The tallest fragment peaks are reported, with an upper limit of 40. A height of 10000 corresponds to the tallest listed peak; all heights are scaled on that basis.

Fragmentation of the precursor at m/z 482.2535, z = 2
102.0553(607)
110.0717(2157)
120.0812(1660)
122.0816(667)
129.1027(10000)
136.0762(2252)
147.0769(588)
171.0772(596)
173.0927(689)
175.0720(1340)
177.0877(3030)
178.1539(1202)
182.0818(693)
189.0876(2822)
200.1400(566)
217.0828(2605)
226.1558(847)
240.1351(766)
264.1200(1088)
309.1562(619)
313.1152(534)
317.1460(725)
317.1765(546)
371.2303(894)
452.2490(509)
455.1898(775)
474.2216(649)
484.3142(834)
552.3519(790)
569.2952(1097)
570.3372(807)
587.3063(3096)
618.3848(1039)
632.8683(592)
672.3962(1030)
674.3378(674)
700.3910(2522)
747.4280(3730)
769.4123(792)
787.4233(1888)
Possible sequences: {"SEEKLISSA": "99%"}
Mods: none; Elemental formula: C40H70N10O17; Calculated mass: 962.4920 Da; Backbone bonds with an ion: 6 of 8; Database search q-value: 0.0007; Neutral mass: 962.492 Da
Fragment ions:
imm(E)	102.06
internal-SS-CO	147.08
internal-SS	175.07
y2	177.09
a2	189.09
b2	217.08
y3	264.12
internal-EKL	371.23
b4	474.22
internal-EKLI	484.31
b5-H2O	569.30
b5	587.31
y6	618.38
a6	672.40
b6	700.39
y7	747.43
b7-H2O	769.41
b7	787.42

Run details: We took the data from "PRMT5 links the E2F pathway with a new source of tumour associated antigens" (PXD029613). Sample origin: Homo sapiens. Recorded for this sample: strain: HCT116; material: colon cancer cells. Take into account that no protease digestion was applied to these peptides. Analysis was carried out on Orbitrap Fusion Lumos.